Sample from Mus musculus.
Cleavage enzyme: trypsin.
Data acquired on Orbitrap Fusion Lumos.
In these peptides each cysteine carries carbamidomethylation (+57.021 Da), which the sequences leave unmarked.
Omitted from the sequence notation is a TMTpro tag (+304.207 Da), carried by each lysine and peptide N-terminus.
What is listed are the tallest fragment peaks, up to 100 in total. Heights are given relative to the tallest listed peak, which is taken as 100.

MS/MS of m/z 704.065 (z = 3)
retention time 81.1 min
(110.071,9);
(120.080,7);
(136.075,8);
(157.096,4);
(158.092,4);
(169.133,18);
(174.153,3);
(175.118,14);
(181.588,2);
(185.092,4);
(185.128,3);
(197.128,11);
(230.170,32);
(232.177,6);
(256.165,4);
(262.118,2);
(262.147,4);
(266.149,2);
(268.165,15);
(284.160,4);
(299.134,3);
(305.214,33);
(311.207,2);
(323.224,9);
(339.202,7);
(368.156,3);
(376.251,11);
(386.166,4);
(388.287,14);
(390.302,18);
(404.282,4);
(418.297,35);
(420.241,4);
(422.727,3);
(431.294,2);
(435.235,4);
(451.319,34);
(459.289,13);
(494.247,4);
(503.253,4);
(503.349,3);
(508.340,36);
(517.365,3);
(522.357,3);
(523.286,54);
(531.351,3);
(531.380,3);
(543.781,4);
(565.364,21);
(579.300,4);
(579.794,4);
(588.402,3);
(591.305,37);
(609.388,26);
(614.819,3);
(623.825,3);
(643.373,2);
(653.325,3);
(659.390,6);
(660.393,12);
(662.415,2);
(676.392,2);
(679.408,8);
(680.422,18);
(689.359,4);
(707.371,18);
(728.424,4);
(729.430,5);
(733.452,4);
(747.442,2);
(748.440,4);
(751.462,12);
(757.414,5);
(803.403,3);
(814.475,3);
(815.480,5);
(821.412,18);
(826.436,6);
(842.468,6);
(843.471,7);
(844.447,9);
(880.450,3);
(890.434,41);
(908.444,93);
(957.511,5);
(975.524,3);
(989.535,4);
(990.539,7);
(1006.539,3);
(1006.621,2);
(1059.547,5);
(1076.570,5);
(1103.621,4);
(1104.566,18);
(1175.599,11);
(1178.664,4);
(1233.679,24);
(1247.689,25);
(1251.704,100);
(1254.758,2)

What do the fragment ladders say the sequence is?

Precursor (3+) at m/z 704.065: neutral mass 2109.173 Da.

y series from the C-terminal end, starting value H2O + H+ (19.018):
y1 451.319: +432.301 = K(+304.21)
y2 508.340: +57.021 = G
y3 609.388: +101.048 = T
y4 680.422: +71.034 = A
y5 751.462: +71.040 = A
y ion 1006.621: +255.159 = a gap that may be R + V (this step gives no order)
Remaining mass between the last y ion and MH+: 1103.56 = a gap of unknown composition

Series: b; read from: N-terminus; start: a proton (1.007):
b1 376.251: +375.244 = A with the terminal +304.21
b2 523.286: +147.035 = M(+15.99)
b4 707.371: +184.085 = a gap that may be P + S (this step gives no order)
b5 821.412: +114.041 = N
b6 908.444: +87.032 = S
b8 1104.566: +196.122 = a gap that may be P + V (this step gives no order)
b9 1175.599: +71.033 = A

Joining the ladders at b 1175.599 and y 751.462: 184.13 = a gap that may be A + L/I (this step gives no order)

Combined: AM[+15.9949][gap 184.085]NS[gap 196.122]A[gap 184.13]AATGK. These steps give only the mass of each gap.

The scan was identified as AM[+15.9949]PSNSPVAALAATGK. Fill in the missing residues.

Gap 184.085 -> PS (184.085)
Gap 196.122 -> PV (196.121)
Gap 184.13 -> AL (184.121)
The whole peptide comes to 2109.175 Da, against 2109.173 measured.

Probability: 99%
Assigned peaks: int(AAL) = 256.165 | int(SPV-H2O) = 266.149 | int(PVA) = 268.165 | int(SPV) = 284.160 | int(PSN) = 299.134 | cleaved tag = 305.214 | int(PVAA) = 339.202 | b1+ = 376.251 | int(PSNS) = 386.166 | y1+ = 451.319 | y7-H2O++ = 459.289 | y2+ = 508.340 | b2+ = 523.286 | y3+ = 609.388 | b4-CH4SO+ = 643.373 | y4-H2O+ = 662.415 | y4+ = 680.422 | b4-H2O+ = 689.359 | b4+ = 707.371 | y5-H2O+ = 733.452 | y5+ = 751.462 | b5-CH4SO+ = 757.414 | b5-H2O+ = 803.403 | b5+ = 821.412 | b6-CH4SO+ = 844.447 | a6+ = 880.450 | b6-H2O+ = 890.434 | b6+ = 908.444 | y8+ = 1006.621 | a8+ = 1076.570 | b8+ = 1104.566 | b9+ = 1175.599